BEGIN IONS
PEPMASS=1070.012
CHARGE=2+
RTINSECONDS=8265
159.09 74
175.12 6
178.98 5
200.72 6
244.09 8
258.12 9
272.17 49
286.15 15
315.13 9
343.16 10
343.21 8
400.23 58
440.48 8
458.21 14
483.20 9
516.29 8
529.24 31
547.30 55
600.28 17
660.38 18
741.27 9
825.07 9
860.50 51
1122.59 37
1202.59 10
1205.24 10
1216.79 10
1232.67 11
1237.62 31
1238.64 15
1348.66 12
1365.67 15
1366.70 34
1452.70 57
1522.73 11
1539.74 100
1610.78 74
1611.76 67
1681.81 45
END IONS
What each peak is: {"159.09": "imm(W)", "175.12": "y1", "244.09": "internal-QD", "258.12": "internal-WA", "272.17": "y2", "286.15": "internal-VW", "343.21": "y3", "400.23": "y4", "458.21": "b4", "529.24": "b5", "547.30": "y5", "600.28": "b6", "660.38": "y6", "860.50": "y8", "1122.59": "y10", "1237.62": "y11", "1348.66": "y12-NH3", "1365.67": "y12", "1452.70": "y13", "1522.73": "y14-NH3", "1539.74": "y14", "1610.78": "y15", "1681.81": "y16"}
Putative peptide: GDVWAASSQDFDSLLFGAPR [0.99]
Formula: C96H139N25O31 | Explained intensity: 78% | Bond coverage: 14 of 19 | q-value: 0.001 | Source protein: Flap endonuclease 1 (fen, R9TAE9) | Precursor neutral mass: 2138.009 Da | Order not fixed by the main ion series: G1-W4, F11-D12, S13-L14

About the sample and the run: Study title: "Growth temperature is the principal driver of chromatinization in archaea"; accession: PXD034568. The sample: organism: Methanomassiliicoccus luminyensis; strain: DSM 25720; material: cells; extract: whole cell extract; time: 10 days growth. Proteolysis: trypsin. The fragmentation method was HCD, and the measurements were made on Q Exactive.